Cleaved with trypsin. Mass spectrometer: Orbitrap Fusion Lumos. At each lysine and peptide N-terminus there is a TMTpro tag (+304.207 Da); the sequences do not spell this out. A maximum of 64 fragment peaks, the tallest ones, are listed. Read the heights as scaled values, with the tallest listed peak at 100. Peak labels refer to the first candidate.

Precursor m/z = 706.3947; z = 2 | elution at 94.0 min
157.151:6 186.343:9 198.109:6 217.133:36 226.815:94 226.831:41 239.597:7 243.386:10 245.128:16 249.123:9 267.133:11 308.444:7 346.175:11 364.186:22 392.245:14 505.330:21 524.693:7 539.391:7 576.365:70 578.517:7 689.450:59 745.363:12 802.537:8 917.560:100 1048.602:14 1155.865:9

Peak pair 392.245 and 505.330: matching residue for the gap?
Spacing 113.085 -> leucine or isoleucine (L/I), residue mass 113.084.

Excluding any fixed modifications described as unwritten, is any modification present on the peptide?
None to report.

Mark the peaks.
int(PF-CO) 217.133, int(PF) 245.128, y2-H2O 249.123, y2 267.133, y3-H2O 346.175, y3 364.186, b1 392.245, b2 505.330, b3 576.365, b4 689.450, b5 802.537, b6 917.560, b7 1048.602

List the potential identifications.
SLAILDMPFT
Match confidence: 0.99

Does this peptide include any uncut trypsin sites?
There are none.

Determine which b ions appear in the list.
b1, b2, b3, b4, b5, b6 and b7.

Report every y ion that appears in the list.
y2 and y3.

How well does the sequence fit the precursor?
The calculated value is m/z 706.3949, and the resulting error is -0.3 ppm.